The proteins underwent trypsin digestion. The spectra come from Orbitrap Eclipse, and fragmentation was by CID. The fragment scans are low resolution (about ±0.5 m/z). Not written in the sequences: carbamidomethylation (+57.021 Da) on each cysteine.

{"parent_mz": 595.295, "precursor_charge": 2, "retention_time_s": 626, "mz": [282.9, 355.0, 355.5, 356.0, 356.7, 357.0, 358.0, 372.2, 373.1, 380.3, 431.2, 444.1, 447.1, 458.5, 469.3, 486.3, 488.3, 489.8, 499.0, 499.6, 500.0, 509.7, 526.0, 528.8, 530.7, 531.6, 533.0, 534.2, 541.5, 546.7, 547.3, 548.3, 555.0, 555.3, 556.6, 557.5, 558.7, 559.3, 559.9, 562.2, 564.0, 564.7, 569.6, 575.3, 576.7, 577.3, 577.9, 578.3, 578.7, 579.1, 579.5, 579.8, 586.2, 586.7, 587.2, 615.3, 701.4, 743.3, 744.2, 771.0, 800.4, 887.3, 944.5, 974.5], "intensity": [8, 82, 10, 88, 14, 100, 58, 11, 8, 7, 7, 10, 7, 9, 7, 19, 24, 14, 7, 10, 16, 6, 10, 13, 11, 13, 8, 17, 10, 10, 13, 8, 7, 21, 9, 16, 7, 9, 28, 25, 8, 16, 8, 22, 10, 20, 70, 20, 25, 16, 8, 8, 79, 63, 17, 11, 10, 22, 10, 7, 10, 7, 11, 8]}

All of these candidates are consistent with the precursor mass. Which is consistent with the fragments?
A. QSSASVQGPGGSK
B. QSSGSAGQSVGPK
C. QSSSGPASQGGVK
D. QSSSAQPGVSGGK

Option C, QSSSGPASQGGVK.

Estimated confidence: 0.99
Fragment assignments: 586.2: p-H2O(2+) | 488.3: y5 | 743.3: y8 | 575.3: y6 | 944.5: b11 | 615.3: b7 | 372.2: b4-H2O or y8(2+) | 800.4: y9 | 744.2: y8 isotope | 974.5: y11 | 447.1: b5